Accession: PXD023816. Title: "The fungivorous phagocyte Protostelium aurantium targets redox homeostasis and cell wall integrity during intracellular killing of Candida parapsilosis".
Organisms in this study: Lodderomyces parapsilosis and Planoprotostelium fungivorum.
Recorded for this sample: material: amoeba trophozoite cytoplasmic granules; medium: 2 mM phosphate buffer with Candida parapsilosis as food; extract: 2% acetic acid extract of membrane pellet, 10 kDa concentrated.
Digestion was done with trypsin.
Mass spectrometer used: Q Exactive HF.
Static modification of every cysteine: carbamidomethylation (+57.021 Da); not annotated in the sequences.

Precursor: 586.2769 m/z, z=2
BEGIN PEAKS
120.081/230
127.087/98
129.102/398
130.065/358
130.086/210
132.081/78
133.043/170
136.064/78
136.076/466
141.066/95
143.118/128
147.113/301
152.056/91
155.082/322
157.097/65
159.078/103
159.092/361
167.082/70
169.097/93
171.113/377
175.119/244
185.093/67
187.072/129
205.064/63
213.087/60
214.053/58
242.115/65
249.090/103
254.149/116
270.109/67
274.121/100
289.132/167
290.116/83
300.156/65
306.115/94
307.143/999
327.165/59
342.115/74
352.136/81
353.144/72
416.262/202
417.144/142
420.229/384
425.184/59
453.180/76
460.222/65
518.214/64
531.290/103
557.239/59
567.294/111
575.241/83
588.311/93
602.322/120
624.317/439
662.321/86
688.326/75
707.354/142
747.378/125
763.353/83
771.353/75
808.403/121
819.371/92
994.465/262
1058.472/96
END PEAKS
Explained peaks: 120.081 = Imm-F; 129.102 = y1-H2O; 130.086 = y1-NH3; 133.043 = Imm-C(cam); 143.118 = a2; 147.113 = y1; 171.113 = b2; 289.132 = y2-H2O; 290.116 = y2-NH3; 300.156 = b3; 307.143 = y2; 352.136 = internal-M(+15.99)GF; 420.229 = y3; 453.180 = internal-TM(+15.99)GF; 567.294 = y4; 624.317 = y5; 688.326 = b7-CH4SO; 707.354 = y6-CH4SO; 771.353 = y6; 808.403 = y7-CH4SO; 994.465 = y9-CH4SO; 1058.472 = y9
Best match: IGETM(+15.99)GFICK (confidence 99%)
Calculated monoisotopic mass: 1170.5413 Da
Mass error: -1.8 ppm
Share of listed intensity explained: 50%
Cleavages seen: 9 of 9
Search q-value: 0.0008
Source protein: X8 domain-containing protein (PROFUN_08340, A0A2P6NI47)
Species: Planoprotostelium fungivorum